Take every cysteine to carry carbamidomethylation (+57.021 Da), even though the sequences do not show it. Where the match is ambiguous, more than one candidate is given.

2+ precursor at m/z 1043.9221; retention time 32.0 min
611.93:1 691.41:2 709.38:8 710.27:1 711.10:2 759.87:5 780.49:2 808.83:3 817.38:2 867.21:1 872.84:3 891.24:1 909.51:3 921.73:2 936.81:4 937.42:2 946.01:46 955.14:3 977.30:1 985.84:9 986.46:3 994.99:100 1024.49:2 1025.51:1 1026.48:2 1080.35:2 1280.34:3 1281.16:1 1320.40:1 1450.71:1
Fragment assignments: 691.41 y_6-H2O, 709.38 y_6, 710.27 y_6 13C, 759.87 y_13-H3PO4++, 780.49 y_7, 808.83 y_13++, 817.38 y_14-H3PO4++, 909.51 y_8, 994.99 p-H3PO4++, 1080.35 b_9-H3PO4, 1280.34 b_11-H3PO4, 1281.16 b_11-H3PO4 13C
Leading candidate: LLEDS[+79.9663]ES[+79.9663]EDEAPPSRPR, 0.98
PTMs: phosphorylation on S5 and phosphorylation on S7
Formula: C79H129N23O39P2
Calculated mass: 2085.8293 Da
Precursor error: +0.2 ppm
Matched intensity: 61%
Cleavages seen: 4 of 16
Protein: Splicing factor YJU2 (Yju2, Q9D6J3)
Protein positions: 207-223
Species: Mus musculus
Neutral mass: 2085.830 Da
Residues the ladder does not order: L1-D4, S5-D9, P12-R17

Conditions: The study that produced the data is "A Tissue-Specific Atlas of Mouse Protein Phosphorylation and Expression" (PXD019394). The sample was obtained from Mus musculus. Sample details: run type: fraction series; material: testis; extract: phosphopeptides, SCX-IMAC enrichment; fraction: 7. Digestion protease: trypsin. Instrument and fragmentation method: LTQ Orbitrap, CID. Fragments were measured at unit resolution, so match them within 0.5 m/z.